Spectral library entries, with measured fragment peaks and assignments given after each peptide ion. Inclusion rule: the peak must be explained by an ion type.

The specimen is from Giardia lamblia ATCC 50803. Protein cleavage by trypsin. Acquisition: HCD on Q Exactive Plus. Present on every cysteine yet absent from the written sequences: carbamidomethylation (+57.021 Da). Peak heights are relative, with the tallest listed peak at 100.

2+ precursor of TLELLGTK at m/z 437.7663
(74.061 14) a1 | (84.045 9) immonium E-H2O | (84.081 13) immonium K-NH3 | (86.097 100) immonium L/I | (102.055 6) immonium E | (129.102 17) y1-H2O | (130.086 6) y1-NH3 | (147.113 11) y1
(159.076 6) internal GT | (187.144 66) a2 | (197.128 5) b2-H2O | (201.123 5) y4-NH3²⁺ | (215.139 18) b2 | (243.132 4) internal LE | (305.182 6) y3 | (418.266 4) y4
(531.352 4) y5 | (642.385 3) y6-H2O | (660.393 21) y6
Reliability: secure